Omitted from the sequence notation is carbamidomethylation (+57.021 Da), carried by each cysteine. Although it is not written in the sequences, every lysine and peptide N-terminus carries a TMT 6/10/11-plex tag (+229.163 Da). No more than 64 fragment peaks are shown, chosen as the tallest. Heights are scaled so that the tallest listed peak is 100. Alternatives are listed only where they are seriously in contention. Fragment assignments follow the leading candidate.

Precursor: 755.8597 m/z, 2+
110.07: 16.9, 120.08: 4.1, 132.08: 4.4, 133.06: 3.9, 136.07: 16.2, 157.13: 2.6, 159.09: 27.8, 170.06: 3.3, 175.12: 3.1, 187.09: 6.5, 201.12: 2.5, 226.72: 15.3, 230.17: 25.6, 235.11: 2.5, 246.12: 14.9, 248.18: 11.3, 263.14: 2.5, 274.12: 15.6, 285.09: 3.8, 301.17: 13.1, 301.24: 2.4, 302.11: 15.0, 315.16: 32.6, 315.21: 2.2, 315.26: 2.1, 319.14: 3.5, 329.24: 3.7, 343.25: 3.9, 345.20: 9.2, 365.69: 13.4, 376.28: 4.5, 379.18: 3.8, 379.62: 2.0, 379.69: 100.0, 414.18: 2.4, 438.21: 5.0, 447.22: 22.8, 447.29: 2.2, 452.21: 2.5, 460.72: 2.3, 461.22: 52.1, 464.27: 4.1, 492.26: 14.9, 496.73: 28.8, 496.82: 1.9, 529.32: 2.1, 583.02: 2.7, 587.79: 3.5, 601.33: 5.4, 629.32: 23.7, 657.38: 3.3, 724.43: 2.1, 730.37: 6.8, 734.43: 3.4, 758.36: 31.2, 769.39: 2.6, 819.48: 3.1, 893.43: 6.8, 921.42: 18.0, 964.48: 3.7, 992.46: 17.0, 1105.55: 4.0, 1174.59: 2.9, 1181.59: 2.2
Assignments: 133.06 [y1+ +N], 319.14 [y2+ +W], 345.20 [b1+ +D], 492.26 [b2+ +F], 629.32 [b3+ +H], 758.36 [b4+ +E], 921.42 [b5+ +Y], 461.22 [b5++], 992.46 [b6+ +A], 496.73 [b6++], 1105.55 [b7+ +I], 302.11 [y2-NH3+], 452.21 [b5-H2O++], 587.79 [b8-H2O++], 464.27 [a2+], 601.33 [a3+], 730.37 [a4+], 893.43 [a5+], 964.48 [a6+], 201.12 [int IS], 235.11 [int YA], 246.12 [int SW-CO], 274.12 [int SW], 414.18 [int FHE], 110.07 [imm. H], 120.08 [imm. F], 136.07 [imm. Y], 159.09 [imm. W], 230.17 [tag ion]
Best match: DFHEYAISWN (confidence 0.99)
PTMs: only the fixed ones
Chemical formula: C68[13C]4H96N15[15N]O20
Precursor error: -2.8 ppm
Share of listed intensity explained: 56%
Observed mass: 1509.705 Da
Cleavage: one end was not made by the enzyme
Order not fixed by the main ion series: none

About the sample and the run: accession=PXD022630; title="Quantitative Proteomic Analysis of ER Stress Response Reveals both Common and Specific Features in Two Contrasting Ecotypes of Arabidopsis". The sample was prepared from Arabidopsis thaliana. Experimental condition: material: whole seedlings. Digested with trypsin. Recorded with HCD fragmentation (instrument: Q Exactive).